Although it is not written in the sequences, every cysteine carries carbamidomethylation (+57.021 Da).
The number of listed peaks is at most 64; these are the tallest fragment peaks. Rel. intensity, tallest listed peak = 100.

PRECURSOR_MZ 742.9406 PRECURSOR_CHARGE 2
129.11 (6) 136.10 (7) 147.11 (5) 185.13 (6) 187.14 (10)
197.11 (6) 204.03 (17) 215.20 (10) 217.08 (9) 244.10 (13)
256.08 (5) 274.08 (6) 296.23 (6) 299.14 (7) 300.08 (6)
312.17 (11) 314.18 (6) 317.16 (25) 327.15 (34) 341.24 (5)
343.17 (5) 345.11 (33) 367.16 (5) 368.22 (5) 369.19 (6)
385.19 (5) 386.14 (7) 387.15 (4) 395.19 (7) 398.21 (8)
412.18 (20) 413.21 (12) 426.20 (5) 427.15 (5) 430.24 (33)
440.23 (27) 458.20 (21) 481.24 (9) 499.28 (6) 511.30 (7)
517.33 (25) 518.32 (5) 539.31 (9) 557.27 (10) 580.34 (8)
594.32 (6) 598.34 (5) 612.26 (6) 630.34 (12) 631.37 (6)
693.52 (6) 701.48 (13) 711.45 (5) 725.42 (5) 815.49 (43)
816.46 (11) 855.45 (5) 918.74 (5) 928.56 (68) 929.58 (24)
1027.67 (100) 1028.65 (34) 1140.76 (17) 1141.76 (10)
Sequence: AGDTIVLNAISILGK, probability 99%
Chemical formula: C66H117N17O21
Calculated monoisotopic mass: 1483.8610 Da
Mass error: +3.8 ppm
Bonds covered: 12 of 14
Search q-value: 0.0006
Observed mass: 1483.867 Da
Order taken from the database: A1-D3
Assigned peaks: y1 at 147.11; y2-NH3 at 187.14; y2 at 204.03; b3 at 244.10; y3-H2O at 299.14; y3 at 317.16; b4-H2O at 327.15; b4 at 345.11; y4-H2O at 412.18; y4 at 430.24; b5-H2O at 440.23; b5 at 458.20; y5-H2O at 499.28; y5 at 517.33; y5 13C at 518.32; b6-H2O at 539.31; b6 at 557.27; y6 at 630.34; y6 13C at 631.37; y7 at 701.48; y8 at 815.49; y8 13C at 816.46; b9 at 855.45; y9 at 928.56; y9 13C at 929.58; y10 at 1027.67; y10 13C at 1028.65; y11 at 1140.76; y11 13C at 1141.76

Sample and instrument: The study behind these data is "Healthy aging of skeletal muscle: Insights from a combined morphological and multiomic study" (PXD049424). Species of origin: Homo sapiens. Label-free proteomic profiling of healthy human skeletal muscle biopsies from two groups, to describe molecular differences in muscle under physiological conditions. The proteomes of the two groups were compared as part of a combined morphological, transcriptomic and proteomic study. Recorded for this sample: material: skeletal muscle biopsy; clinical group: healthy (no neuromuscular disorder); extract: whole tissue protein lysate, tryptic digest. Enzyme: trypsin. Fragmentation: HCD; instrument: Orbitrap Fusion Lumos. Fragment tolerance: 0.5 m/z.